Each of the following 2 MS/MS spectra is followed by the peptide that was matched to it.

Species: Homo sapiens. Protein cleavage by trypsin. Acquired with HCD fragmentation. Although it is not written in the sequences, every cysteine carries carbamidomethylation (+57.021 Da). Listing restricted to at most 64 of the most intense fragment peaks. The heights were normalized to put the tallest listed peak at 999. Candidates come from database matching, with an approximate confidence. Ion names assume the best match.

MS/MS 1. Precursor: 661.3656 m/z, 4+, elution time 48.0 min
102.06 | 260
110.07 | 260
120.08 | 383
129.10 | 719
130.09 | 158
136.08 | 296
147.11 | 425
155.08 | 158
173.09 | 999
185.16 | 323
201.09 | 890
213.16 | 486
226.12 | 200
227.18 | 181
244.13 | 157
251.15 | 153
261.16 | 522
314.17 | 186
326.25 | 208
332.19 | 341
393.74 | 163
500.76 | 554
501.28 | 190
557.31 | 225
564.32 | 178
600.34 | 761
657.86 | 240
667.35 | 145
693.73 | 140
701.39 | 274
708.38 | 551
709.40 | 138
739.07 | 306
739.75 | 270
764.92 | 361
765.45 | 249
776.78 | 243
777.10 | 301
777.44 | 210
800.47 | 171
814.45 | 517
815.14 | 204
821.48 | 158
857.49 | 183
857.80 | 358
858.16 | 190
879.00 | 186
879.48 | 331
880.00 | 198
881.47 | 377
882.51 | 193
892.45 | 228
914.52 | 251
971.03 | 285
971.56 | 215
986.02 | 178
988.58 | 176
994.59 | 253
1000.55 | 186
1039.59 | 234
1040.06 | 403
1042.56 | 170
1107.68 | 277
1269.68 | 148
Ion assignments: y1 (147.11), y2 (261.16), y3 (332.19), y10^2+ (600.34), y11^2+ (657.86), y12^2+ (708.38), y13^2+ (764.92), y14^2+ (821.48), y17^2+ (971.03), y19^3+ (739.07), b2 (201.09), b3 (314.17), b5 (564.32), b6 (701.39), b7 (814.45), b9^2+ (500.76), b10^2+ (557.31), b18^2+ (1042.56), y1-H2O (129.10), y1-NH3 (130.09), y2-NH3 (244.13), a2 (173.09), int II (227.18), int IH (251.15), immonium E (102.06), immonium H (110.07)
Interpretation: AEIIHHLADLLTDQRDEILLANK picked at isotope +1 (0.90)
Intensity explained: 52% | Stretches of unproven order: A1-E2, A8-D9, Q14-I18

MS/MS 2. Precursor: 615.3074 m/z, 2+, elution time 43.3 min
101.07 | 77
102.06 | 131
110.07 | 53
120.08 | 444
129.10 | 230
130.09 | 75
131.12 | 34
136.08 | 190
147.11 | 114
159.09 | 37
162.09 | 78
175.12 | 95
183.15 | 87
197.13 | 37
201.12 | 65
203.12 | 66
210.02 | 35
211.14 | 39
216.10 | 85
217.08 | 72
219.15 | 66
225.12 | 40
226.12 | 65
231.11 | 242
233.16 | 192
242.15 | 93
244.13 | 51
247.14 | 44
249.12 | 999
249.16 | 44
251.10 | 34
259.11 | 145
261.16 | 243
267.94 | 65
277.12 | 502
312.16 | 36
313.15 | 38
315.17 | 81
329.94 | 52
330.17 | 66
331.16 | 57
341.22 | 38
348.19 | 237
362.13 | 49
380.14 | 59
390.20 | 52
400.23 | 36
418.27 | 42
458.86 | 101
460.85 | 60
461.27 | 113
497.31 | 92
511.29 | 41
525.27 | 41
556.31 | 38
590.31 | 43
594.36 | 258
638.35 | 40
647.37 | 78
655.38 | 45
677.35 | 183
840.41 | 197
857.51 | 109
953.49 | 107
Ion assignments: y1 (147.11), y2 (261.16), y3 (348.19), y4 (461.27), y5 (590.31), y6 (677.35), y7 (840.41), y8 (953.49), b2 (277.12), b3 (390.20), y1-H2O (129.10), y1-NH3 (130.09), y2-NH3 (244.13), y3-NH3 (331.16), b2-H2O (259.11), a1 (102.06), a2 (249.12), int LS (201.12), int SE (217.08), int YS (251.10), int SEL-H2O (312.16), int LSN (315.17), int SEL (330.17), int YSE-H2O (362.13), int YSE (380.14), immonium F (120.08), immonium Y (136.08)
Interpretation: [Acetyl]-SFLYSELSNK (0.99)
Intensity explained: 63% | Stretches of unproven order: S1-F2